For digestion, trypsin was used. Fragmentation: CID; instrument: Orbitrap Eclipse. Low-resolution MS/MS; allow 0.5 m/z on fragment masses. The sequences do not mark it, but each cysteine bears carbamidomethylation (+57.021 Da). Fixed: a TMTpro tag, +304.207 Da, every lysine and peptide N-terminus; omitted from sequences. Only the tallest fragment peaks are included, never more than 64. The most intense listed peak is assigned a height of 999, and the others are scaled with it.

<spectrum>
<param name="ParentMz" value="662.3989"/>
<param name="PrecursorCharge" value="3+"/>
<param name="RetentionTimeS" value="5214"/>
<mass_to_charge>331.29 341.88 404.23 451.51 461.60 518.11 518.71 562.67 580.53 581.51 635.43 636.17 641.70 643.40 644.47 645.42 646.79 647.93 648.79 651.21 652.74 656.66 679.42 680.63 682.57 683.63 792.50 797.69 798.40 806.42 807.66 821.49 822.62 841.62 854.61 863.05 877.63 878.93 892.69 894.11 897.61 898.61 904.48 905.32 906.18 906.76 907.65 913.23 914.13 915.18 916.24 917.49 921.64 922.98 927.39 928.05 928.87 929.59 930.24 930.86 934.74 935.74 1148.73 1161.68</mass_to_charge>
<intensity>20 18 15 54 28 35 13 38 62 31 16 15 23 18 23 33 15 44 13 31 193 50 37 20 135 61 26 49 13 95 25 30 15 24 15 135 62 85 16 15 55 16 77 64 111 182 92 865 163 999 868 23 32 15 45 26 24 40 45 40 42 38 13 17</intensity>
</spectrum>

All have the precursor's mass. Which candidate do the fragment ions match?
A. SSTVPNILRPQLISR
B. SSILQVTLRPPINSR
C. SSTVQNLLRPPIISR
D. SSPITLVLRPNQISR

SSTVQNLLRPPIISR, labeled C.

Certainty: 99%
Ion assignments:
652.74 b9(2+)
679.42 b4
682.57 y6
683.63 y6 iso1
806.42 b12(2+)
904.48 b6-NH3
906.18 b14(2+)
921.64 b6